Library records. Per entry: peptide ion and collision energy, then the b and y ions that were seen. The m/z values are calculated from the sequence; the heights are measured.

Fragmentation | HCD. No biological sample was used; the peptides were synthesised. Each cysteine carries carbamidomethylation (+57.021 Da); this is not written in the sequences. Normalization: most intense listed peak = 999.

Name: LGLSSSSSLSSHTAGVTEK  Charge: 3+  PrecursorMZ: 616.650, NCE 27
147.113  30 (y1)
171.113  120 (b2)
276.155  10 (y2)
284.197  50 (b3)
371.229  20 (b4)
377.203  20 (y3)
508.754  50 (y10²⁺)
533.293  20 (y5)
565.296  20 (y11²⁺)
608.812  90 (y12²⁺)
652.328  150 (y13²⁺)
695.844  260 (y14²⁺)
705.378  50 (y7)
739.360  509 (y15²⁺)
782.876  999 (y16²⁺)
839.418  200 (y17²⁺)
842.437  20 (y8)
867.929  529 (y18²⁺)
929.469  70 (y9)
1016.501  110 (y10)
1129.585  20 (y11)

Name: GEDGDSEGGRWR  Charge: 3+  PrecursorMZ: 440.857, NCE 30
175.119  40 (y1)
187.071  170 (b2)
302.098  20 (b3)
316.175  110 (y5²⁺)
361.198  20 (y2)
380.696  30 (y6²⁺)
424.212  450 (y7²⁺)
481.726  80 (y8²⁺)
510.236  599 (y9²⁺)
567.750  999 (y10²⁺)

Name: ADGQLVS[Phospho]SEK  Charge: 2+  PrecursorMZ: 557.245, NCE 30
147.113  270 (y1)
187.071  559 (b2)
244.093  140 (b3)
276.155  130 (y2)
372.151  330 (b4)
485.235  230 (b5)
530.186  340 (y4)
629.254  919 (y5)
742.338  999 (y6)
927.418  529 (y8)
1042.445  100 (y9)

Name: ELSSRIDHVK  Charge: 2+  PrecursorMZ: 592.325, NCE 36
147.113  360 (y1)
243.134  100 (b2)
246.181  220 (y2)
383.240  130 (y3)
469.738  430 (b8²⁺)
471.262  20 (y8²⁺)
519.272  80 (b9²⁺)
527.804  50 (y9²⁺)
573.299  60 (b5)
686.383  20 (b6)
801.410  999 (b7)
854.484  20 (y7)
938.469  619 (b8)
941.516  160 (y8)
1037.537  130 (b9)

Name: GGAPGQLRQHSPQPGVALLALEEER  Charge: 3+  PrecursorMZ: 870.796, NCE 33
175.119  280 (y1)
186.087  70 (b3)
283.140  140 (b4)
304.162  210 (y2)
430.230  50 (y7²⁺)
433.204  120 (y3)
501.765  160 (b10²⁺)
522.290  50 (y9²⁺)
545.281  290 (b11²⁺)
562.247  60 (y4)
593.807  150 (b12²⁺)
648.862  190 (y12²⁺)
657.837  280 (b13²⁺)
675.331  210 (y5)
734.874  120 (b15²⁺)
737.405  70 (b8)
746.368  450 (y6)
761.417  60 (y14²⁺)
819.927  80 (b17²⁺)
859.452  400 (y7)
865.464  170 (b9)
972.536  330 (y8)
1002.523  240 (b10)
1043.573  539 (y9)
1089.555  300 (b11)
1142.642  120 (y10)
1199.663  160 (y11)
1296.716  999 (y12)
1314.666  140 (b13)
1424.774  60 (y13)
1521.827  100 (y14)

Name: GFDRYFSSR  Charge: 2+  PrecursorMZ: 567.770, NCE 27
175.119  300 (y1)
205.097  100 (b2)
262.151  50 (y2)
320.124  40 (b3)
349.183  100 (y3)
408.212  999 (y6²⁺)
465.725  60 (y7²⁺)
476.225  100 (b4)
496.251  130 (y4)
539.259  30 (y8²⁺)
639.289  30 (b5)
659.315  210 (y5)
786.357  90 (b6)
873.389  80 (b7)
960.421  130 (b8)

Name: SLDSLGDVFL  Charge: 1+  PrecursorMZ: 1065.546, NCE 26
201.123  50 (b2)
279.170  110 (y2)
316.150  140 (b3)
403.182  180 (b4)
516.266  210 (b5)
550.287  100 (y5)
573.288  120 (b6)
688.315  639 (b7)
787.383  999 (b8)
934.452  370 (b9)

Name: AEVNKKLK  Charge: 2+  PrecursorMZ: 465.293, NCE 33
147.113  460 (y1)
201.087  999 (b2)
260.197  220 (y2)
300.155  100 (b3)
315.719  70 (y5²⁺)
365.253  330 (y6²⁺)
388.292  340 (y3)
392.240  30 (b7²⁺)
414.198  50 (b4)
429.774  210 (y7²⁺)
516.387  210 (y4)
542.293  40 (b5)
630.430  599 (y5)
670.388  110 (b6)
729.498  699 (y6)
783.472  170 (b7)
858.541  100 (y7)

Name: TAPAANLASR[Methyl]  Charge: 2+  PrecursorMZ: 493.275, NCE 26
173.092  40 (b2)
347.204  30 (y3)
407.233  999 (y8²⁺)
442.751  20 (y9²⁺)
460.288  20 (y4)
574.331  40 (y5)
645.368  90 (y6)
716.405  60 (y7)
813.458  120 (y8)

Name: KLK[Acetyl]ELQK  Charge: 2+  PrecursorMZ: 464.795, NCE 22
147.113  733 (y1)
242.186  172 (b2)
275.171  125 (y2)
327.713  62 (b5²⁺)
344.205  16 (y5²⁺)
388.255  281 (y3)
391.742  62 (b6²⁺)
400.747  78 (y6²⁺)
412.292  125 (b3)
517.298  156 (y4)
541.334  312 (b4)
654.419  390 (b5)
687.404  608 (y5)
782.477  531 (b6)
800.488  999 (y6)

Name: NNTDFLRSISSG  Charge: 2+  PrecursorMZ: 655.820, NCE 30
163.071  519 (y2)
229.093  949 (b2)
250.103  400 (y3)
330.141  190 (b3)
363.187  20 (y4)
431.214  30 (b7²⁺)
445.168  110 (b4)
474.730  70 (b8²⁺)
491.254  30 (y9²⁺)
592.236  50 (b5)
606.321  400 (y6)
719.405  390 (y7)
861.421  110 (b7)
866.473  589 (y8)
948.453  180 (b8)
981.500  939 (y9)
1061.537  350 (b9)
1082.548  999 (y10)
1148.569  130 (b10)
1196.591  30 (y11)

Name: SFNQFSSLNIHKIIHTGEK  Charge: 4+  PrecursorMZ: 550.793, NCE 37
147.113  480 (y1)
235.108  659 (b2)
276.155  70 (y2)
333.177  360 (y3)
349.151  60 (b3)
434.225  709 (y4)
477.209  60 (b4)
526.298  50 (y14³⁺)
531.806  559 (y9²⁺)
571.283  549 (y5)
588.348  180 (y10²⁺)
624.278  50 (b5)
645.370  420 (y11²⁺)
684.367  500 (y6)
701.912  350 (y12²⁺)
745.428  749 (y13²⁺)
788.944  999 (y14²⁺)
797.452  679 (y7)
862.478  390 (y15²⁺)
925.547  549 (y8)
1062.605  470 (y9)
1175.690  130 (y10)
1289.732  50 (y11)